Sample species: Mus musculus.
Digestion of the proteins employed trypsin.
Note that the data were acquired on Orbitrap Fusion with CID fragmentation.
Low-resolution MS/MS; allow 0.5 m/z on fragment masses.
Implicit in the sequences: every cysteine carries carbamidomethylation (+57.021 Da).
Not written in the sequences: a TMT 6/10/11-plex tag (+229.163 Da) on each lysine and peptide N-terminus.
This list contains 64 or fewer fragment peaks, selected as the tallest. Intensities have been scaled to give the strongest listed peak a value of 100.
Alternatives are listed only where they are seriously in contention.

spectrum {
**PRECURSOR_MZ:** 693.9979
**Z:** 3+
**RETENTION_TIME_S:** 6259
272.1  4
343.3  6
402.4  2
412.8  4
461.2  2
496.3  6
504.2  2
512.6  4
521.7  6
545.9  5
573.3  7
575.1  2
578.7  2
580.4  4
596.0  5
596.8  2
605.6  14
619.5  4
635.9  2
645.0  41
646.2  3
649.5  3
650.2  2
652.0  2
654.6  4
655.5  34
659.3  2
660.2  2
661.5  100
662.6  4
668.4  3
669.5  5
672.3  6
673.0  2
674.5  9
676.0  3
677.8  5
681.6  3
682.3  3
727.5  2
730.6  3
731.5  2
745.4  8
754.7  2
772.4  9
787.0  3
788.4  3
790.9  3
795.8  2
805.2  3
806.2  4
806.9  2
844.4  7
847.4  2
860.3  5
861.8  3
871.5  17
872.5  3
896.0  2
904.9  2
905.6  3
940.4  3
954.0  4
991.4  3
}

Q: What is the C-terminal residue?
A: R, arginine.

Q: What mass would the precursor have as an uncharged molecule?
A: Subtract 1.00728 from the m/z and multiply the result by 3: 2078.972 Da.

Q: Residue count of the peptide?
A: Residue count: 18.

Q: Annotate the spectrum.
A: y3 +APR 343.3; y5 +TE 573.3; y6 +V 672.3; b5 659.3; b6 +L 772.4; b7 +V 871.5; b11-H3PO4^2 or y11^2 605.6; p-H3PO4^3 661.5; b7 13C 872.5

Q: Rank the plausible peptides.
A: DGGEALVS(ph)PDGTVTEAPR
Certainty: highly likely, 90%
Alternative assignments: DGGEALVSPDGT(ph)VTEAPR - less likely, 5%

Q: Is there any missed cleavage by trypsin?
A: Zero missed sites.

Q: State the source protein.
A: Putative adenosylhomocysteinase 3 (Ahcyl2, Q68FL4), residues 102 to 119.

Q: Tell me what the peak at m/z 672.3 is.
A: At m/z 672.3: y6, corresponding to the last 6 residues (VTEAPR), charge 1+.

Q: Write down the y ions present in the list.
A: y3, y5 and y6.